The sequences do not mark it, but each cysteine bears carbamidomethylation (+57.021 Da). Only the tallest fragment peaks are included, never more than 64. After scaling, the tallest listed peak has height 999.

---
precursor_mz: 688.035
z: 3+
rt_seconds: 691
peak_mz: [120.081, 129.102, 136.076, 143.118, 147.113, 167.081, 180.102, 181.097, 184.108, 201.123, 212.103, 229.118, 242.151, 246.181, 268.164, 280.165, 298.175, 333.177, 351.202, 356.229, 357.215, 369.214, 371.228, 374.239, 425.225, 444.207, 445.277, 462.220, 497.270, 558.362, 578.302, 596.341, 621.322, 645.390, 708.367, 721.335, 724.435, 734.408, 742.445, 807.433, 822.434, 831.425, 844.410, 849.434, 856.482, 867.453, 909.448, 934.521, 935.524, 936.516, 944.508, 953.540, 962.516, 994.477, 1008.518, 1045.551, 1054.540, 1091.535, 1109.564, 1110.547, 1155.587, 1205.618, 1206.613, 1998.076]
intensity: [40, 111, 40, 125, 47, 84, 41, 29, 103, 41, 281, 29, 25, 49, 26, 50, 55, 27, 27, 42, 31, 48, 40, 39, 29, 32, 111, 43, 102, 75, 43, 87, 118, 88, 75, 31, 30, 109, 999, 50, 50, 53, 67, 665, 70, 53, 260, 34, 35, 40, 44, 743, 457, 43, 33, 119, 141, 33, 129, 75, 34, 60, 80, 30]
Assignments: 129.102 [y(1)-H2O+], 136.076 [immonium Y], 147.113 [y(1)+], 184.108 [internal-PN-CO], 201.123 [internal-SL], 212.103 [internal-PN], 229.118 [internal-LD], 246.181 [y(2)+], 280.165 [internal-PSL-H2O], 298.175 [internal-PSL], 356.229 [y(3)-H2O+], 357.215 [y(3)-NH3+], 369.214 [internal-PSLA], 371.228 [b(3)+], 374.239 [y(3)+], 425.225 [b(7)++], 445.277 [y(4)+], 497.270 [internal-PSLAQ], 558.362 [y(5)+], 596.341 [internal-PSLAQV], 621.322 [b(5)+], 645.390 [y(6)+], 724.435 [y(7)-H2O+], 734.408 [b(6)+], 742.445 [y(7)+], 831.425 [b(7)-H2O+], 849.434 [b(7)+], 856.482 [y(8)+], 934.521 [a(8)+], 935.524 [y(9)-H2O+], 936.516 [y(9)-NH3+], 944.508 [b(8)-H2O+], 953.540 [y(9)+], 962.516 [b(8)+], 1045.551 [b(9)-CH4SO+], 1091.535 [b(9)-H2O+], 1109.564 [b(9)+], 1206.613 [b(10)+]
Call: KLESYLDLM[Oxidation]PNPSLAQVK
Confidence in the match: almost certain
Not ruled out: none in contention
Mods: oxidation on M9
Formula: C92H152N22O29S

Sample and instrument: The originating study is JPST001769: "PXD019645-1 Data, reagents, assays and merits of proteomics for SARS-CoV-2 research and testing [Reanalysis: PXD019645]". Cell line proteomes, likely fractionated for deep coverage and in part stable isotope labelled; LC-MS/MS on Orbitrap Fusion Lumos; reprocessed with MaxQuant. Proteins were digested with trypsin. Note that the instrument was Orbitrap Fusion Lumos.